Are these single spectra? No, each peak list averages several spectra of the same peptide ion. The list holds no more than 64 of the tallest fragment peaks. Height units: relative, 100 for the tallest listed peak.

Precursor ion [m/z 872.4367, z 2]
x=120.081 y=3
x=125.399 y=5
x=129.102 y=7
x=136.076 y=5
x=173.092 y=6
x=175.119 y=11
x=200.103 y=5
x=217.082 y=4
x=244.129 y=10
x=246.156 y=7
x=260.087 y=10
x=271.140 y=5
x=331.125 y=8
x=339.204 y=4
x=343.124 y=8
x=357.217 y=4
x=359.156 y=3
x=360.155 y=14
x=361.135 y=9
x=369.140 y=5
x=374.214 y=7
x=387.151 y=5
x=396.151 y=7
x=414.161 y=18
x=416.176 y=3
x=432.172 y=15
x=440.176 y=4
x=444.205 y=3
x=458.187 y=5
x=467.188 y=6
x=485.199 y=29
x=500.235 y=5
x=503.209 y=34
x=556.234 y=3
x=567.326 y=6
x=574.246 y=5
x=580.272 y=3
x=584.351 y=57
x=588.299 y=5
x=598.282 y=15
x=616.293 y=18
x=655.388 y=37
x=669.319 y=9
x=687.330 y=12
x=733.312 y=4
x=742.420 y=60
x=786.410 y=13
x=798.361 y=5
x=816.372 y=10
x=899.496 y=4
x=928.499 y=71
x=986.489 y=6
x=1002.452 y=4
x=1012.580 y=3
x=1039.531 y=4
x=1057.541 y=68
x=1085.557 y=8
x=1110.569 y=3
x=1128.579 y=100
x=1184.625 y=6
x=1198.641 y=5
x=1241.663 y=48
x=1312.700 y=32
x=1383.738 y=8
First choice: SGDTAALAEWSAPIQAR
Match confidence: 99%
Modifications: none; Elemental formula: C75H118N22O26; Matched intensity: 83%; Organism: Escherichia coli; Order not shown by the fragments: S1-D3, P13-I14
Annotated peaks: 173.092: TA internal; 175.119: y1; 200.103: QA internal; 217.082: DT internal; 244.129: TAA internal; 246.156: y2; 260.087: b3; 339.204: PIQ internal; 343.124: b4-H2O; 357.217: TAAL internal; 359.156: DTAA internal; 361.135: b4; 374.214: y3; 414.161: b5-H2O; 432.172: b5; 485.199: b6-H2O; 503.209: b6; 567.326: y5-NH3; 584.351: y5; 588.299: a7; 598.282: b7-H2O; 616.293: b7; 655.388: y6; 669.319: b8-H2O; 687.330: b8; 742.420: y7; 798.361: b9-H2O; 816.372: b9; 928.499: y8; 1002.452: b10; 1039.531: y9-H2O; 1057.541: y9; 1110.569: y10-H2O; 1128.579: y10; 1241.663: y11; 1312.700: y12; 1383.738: y13

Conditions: Species sampled: Escherichia coli. Fragmented using HCD.